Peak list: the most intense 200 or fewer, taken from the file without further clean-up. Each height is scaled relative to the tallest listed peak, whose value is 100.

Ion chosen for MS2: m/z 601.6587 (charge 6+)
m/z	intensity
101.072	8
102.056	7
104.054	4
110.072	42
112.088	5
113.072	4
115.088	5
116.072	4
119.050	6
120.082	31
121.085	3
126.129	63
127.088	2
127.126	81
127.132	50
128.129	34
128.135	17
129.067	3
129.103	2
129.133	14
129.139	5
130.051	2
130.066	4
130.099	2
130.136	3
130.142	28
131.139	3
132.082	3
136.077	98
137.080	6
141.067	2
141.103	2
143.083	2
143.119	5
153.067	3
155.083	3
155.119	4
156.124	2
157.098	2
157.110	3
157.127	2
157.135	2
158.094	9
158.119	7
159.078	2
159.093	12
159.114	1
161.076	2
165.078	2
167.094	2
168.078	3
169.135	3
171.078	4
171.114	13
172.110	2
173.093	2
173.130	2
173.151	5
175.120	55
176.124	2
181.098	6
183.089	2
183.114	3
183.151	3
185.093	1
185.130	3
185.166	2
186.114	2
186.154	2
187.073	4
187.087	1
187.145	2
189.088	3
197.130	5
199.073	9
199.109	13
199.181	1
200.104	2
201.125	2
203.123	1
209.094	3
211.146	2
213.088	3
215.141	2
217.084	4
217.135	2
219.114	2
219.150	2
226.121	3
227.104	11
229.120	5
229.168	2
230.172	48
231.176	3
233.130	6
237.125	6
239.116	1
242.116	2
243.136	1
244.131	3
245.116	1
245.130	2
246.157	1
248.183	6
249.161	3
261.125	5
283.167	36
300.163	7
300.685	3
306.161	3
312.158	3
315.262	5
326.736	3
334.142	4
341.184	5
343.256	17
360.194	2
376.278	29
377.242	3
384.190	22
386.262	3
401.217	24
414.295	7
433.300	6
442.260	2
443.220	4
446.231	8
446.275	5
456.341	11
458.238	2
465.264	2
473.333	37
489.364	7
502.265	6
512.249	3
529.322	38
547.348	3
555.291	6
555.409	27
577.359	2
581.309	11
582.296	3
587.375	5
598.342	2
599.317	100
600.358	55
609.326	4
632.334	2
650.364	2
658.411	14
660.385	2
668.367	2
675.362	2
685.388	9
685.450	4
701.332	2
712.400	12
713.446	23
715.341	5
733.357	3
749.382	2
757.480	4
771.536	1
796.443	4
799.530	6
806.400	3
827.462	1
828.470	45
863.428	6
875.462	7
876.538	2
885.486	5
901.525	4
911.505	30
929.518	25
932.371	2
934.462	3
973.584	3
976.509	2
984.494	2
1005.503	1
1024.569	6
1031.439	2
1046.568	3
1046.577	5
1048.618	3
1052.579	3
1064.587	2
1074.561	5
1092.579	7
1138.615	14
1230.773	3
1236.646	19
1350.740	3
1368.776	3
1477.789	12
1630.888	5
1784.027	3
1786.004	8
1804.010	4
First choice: (tmt)-LEGDK(tmt)GELGEVAIM(ox)NLADALDTYIPTPER
Confidence: probable
Mods: a TMT 6/10/11-plex tag on the N-terminus, a TMT 6/10/11-plex tag on K5 and oxidation on M14; Matched intensity: 45%; Species: Cupriavidus necator; Cleavage: one end was not made by the enzyme; Order taken from the database: E2-G3, D4-D21, P27-E28
Fragment annotation: 102.056 is immonium E; 104.054 is immonium M; 112.088 is immonium R-NH3; 126.129 is reporter; 127.126 is reporter; 127.132 is reporter; 128.129 is reporter; 128.135 is reporter; 129.133 is reporter; 129.139 is reporter; 130.136 is reporter; 130.142 is reporter; 131.139 is reporter; 136.077 is immonium Y; 137.080 is immonium Y M+1; 157.110 is y(1)-H2O+; 158.094 is y(1)-NH3+; 175.120 is y(1)+; 176.124 is y(1)+ M+1; 230.172 is cleaved tag; 231.176 is cleaved tag M+1; 300.163 is y(5)++; 315.262 is a(1)+; 343.256 is b(1)+; 384.190 is y(3)-NH3+; 401.217 is y(3)+; 502.265 is y(4)+; 529.322 is b(3)+; 581.309 is y(5)-H2O+; 582.296 is y(5)-NH3+; 599.317 is y(5)+; 712.400 is y(6)+; 875.462 is y(7)+; 976.509 is y(8)+

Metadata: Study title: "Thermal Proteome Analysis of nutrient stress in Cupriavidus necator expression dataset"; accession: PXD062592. The sample analysed here came from Cupriavidus necator H16. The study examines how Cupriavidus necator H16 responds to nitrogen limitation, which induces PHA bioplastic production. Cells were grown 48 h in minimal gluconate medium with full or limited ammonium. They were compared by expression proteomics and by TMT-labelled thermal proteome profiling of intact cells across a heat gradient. Sample details: strain: H16; material: cells. For digestion, trypsin was used. Note that the instrument was Q Exactive. The software merged each recognised isotope cluster into one peak at charge 1.